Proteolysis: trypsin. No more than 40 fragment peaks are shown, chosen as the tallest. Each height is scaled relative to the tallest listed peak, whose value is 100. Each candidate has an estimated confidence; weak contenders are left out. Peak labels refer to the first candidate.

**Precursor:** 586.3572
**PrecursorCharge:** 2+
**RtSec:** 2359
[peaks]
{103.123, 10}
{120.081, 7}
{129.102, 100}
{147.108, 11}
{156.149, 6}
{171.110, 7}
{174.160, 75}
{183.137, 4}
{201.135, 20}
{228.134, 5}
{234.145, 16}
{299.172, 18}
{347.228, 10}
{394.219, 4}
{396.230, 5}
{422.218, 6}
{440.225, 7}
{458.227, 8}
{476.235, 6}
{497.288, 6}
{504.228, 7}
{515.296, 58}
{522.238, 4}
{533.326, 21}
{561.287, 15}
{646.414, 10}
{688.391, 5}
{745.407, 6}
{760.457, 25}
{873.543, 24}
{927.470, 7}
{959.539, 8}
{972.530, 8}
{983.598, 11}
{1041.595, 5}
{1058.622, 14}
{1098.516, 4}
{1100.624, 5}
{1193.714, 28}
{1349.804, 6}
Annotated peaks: 129.102 y1-H2O; 760.457 y7; 873.543 y8; 533.326 y5; 299.172 b3; 234.145 y2; 1058.622 y10; 983.598 y9-H2O; 646.414 y6; 347.228 y3; 171.110 b2; 1041.595 y10-NH3
Plausible peptides:
1. LGQLNISVISK (confidence 0.99)
Mods: none | Calculated mass: 1170.6972 Da | Backbone bonds with an ion: 8 of 10 | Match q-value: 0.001 | Neutral mass: 1170.700 Da | Order taken from the database: S7-V8, S10-K11